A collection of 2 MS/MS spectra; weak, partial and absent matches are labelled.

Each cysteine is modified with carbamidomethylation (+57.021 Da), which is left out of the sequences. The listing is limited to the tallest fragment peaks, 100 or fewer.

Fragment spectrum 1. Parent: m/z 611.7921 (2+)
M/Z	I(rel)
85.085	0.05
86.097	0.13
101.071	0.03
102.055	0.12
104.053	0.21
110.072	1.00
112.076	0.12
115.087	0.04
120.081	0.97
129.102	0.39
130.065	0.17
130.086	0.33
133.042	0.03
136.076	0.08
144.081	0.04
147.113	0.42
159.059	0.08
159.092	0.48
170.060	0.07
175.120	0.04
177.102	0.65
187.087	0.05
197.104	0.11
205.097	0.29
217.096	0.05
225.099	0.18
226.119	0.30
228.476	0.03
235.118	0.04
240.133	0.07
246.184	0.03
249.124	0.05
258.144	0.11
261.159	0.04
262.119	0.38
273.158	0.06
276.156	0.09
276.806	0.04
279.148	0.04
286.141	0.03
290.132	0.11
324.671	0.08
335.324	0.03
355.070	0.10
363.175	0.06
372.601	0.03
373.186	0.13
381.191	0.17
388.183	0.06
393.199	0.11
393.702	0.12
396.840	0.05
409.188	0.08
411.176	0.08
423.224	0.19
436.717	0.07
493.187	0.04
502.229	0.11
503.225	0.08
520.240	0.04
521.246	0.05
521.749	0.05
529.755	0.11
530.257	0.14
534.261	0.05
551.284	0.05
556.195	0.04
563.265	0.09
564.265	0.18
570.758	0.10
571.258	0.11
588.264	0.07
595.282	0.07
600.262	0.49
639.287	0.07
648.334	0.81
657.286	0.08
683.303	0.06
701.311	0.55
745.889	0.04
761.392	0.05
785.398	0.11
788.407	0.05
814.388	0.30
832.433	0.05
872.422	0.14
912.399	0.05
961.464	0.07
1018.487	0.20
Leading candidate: GFGFITPDD(-h2o)GSK (prob. 40%); else GFGFITPDDGS(-h2o)K (prob. 40%); else GFGFITPD(-h2o)DGSK (prob. 5%)
Peaks accounted for under the best match: 147.11 = y1 +K, 388.18 = y4 +D(-h2o)GS, 600.26 = y6 +PD, 701.31 = y7 +T, 814.39 = y8 +I, 961.46 = y9 +F, 1018.49 = y10 +G, 205.10 = b2 +GF, 262.12 = b3 +G, 409.19 = b4 +F, 129.10 = y1-H2O, 130.09 = y1-NH3, 273.16 = y3-H2O, 683.30 = y7-H2O, 187.09 = b2-H2O, 177.10 = a2, 381.19 = a4, 86.10 = Imm-L/I, 120.08 = Imm-F

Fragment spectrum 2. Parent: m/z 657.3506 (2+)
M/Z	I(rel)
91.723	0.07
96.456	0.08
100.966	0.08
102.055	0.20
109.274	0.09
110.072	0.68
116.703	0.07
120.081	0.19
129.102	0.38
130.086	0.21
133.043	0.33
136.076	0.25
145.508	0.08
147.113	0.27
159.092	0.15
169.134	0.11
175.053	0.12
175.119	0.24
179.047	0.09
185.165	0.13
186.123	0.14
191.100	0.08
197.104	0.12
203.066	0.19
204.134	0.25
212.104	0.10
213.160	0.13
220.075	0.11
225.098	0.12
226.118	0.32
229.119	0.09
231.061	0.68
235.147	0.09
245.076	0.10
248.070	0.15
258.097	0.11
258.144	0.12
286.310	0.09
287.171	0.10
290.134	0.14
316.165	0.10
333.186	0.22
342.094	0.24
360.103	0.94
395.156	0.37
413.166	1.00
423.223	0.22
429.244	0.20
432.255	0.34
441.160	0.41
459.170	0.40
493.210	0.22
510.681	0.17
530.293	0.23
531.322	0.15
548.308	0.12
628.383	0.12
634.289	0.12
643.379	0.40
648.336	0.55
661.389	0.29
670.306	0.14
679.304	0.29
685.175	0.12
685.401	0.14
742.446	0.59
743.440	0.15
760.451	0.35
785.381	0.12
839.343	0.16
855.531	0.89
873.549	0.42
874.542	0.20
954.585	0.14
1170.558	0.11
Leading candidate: no confident match

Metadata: Proteins were digested with trypsin. The spectra come from Q Exactive, and fragmentation was by HCD.